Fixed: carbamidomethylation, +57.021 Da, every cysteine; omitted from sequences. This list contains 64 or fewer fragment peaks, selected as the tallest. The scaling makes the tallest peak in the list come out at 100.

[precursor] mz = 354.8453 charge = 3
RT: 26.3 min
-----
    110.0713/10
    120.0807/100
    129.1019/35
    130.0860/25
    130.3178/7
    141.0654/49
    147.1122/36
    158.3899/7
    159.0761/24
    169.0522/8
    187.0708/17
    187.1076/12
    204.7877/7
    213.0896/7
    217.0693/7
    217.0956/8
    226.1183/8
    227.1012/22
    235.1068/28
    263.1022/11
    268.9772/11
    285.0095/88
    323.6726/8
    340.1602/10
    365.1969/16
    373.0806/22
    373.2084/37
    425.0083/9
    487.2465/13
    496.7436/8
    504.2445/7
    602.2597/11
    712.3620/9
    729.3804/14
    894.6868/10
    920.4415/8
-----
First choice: ADFNKNPEK, 0.99
Formula: C46H71N13O16
Calculated mass: 1061.5142 Da
Precursor mass error: -0.1 ppm
Bonds covered: 5 of 8
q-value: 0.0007
Precursor neutral mass: 1061.514 Da
Peak assignments: imm(F) at 120.0807 | y1-H2O at 129.1019 | y1-NH3 at 130.0860 | y1 at 147.1122 | a2 at 159.0761 | b2 at 187.0708 | y3^2+ at 187.1076 | int PE at 227.1012 | int DF-CO at 235.1068 | int DF at 263.1022 | y6^2+ at 365.1969 | y3 at 373.2084 | y4 at 487.2465 | y6-NH3 at 712.3620 | y6 at 729.3804

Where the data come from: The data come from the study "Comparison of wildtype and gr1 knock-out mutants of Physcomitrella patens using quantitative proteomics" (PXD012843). The sample is from Physcomitrium patens. Experimental condition: material: protonema; treatment: low light; mixed genotypes: wild type background (plastid roGFP2 sensor line) and gr1 knockout. The digesting enzyme was trypsin. Measured on Q Exactive (HCD).